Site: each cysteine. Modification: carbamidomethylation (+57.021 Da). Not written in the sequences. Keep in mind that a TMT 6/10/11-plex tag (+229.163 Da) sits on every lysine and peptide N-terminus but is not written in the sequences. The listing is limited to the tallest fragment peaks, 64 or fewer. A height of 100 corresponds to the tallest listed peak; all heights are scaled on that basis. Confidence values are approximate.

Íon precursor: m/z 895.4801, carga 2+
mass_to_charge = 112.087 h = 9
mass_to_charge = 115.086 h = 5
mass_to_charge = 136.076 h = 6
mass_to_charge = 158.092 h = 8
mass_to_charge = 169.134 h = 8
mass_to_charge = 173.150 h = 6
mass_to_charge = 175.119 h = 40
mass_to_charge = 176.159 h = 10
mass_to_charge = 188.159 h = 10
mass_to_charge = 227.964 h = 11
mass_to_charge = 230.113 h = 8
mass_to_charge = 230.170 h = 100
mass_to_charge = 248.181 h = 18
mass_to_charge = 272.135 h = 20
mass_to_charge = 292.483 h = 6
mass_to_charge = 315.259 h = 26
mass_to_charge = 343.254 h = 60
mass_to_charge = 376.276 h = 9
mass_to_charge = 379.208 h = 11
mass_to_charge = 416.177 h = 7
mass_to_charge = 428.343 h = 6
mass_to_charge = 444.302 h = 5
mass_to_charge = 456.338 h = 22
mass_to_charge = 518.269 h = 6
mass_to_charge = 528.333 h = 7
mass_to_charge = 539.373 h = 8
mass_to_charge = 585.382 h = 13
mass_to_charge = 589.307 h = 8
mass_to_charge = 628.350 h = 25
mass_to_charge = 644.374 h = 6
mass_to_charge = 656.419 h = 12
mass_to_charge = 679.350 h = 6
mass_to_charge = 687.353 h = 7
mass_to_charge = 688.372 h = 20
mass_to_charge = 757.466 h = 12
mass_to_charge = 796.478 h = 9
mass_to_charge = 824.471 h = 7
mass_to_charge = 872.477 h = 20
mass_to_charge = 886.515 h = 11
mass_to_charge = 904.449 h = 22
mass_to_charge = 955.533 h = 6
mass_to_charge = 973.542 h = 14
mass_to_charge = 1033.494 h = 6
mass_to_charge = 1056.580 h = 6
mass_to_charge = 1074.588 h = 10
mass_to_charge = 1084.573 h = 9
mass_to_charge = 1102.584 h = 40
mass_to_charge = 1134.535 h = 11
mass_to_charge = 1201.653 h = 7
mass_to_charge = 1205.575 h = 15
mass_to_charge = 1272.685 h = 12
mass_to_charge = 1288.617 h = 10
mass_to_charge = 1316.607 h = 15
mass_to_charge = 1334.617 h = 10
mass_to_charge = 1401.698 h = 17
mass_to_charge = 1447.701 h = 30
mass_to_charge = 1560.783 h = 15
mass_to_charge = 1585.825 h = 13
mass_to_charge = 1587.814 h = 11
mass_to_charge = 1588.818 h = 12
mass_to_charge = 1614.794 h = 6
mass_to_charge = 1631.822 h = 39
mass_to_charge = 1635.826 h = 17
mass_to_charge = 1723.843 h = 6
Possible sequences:
1) LLT(+27.99)ATESEVATQNR: 0.90
Modifications: formylation on T3
Formula: C72[13C]4H129N20[15N]O28
Calculated monoisotopic mass: 1788.9420 Da
Mass error: +2.0 ppm
Matched intensity: 62%
Backbone bonds with an ion: 11 of 13
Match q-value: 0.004
Protein match: Tropomyosin-2 (Tm2, P09491)
Species: Drosophila melanogaster
Observed mass: 1788.946 Da
Residues whose order the peaks leave open: T11-N13
Fragment matches: y1 +R 175.119, y4 +TQN 518.269, y5 +A 589.307, y6 +V 688.372, y8 +SE 904.449, y9 +E 1033.494, y10 +T 1134.535, y11 +A 1205.575, y12 +T(+27.99) 1334.617, y13 +L 1447.701, b1 +L 343.254, b2 +L 456.338, b3 +T(+27.99) 585.382, b4 +A 656.419, b5 +T 757.466, b6 +E 886.515, b7 +S 973.542, b8 +E 1102.584, b9 +V 1201.653, b10 +A 1272.685, y1-NH3 158.092, y2-NH3 272.135, y12-H2O 1316.607, b7-H2O 955.533, b8-H2O 1084.573, a1 315.259, a2 428.343, a8 1074.588, int. TQ 230.113, imm(R-NH3) 112.087, intact tag 230.170

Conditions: The sample was sourced from Drosophila melanogaster. The sample: material: embryos; time: 18-24 h after egg laying; extract: anti-HA immunoprecipitation; mixed conditions: BRWD3-HA IP and Oregon-R control IP, 3 replicates each. Proteins were digested with trypsin. Mass spectrometer Orbitrap Fusion, fragmentation HCD.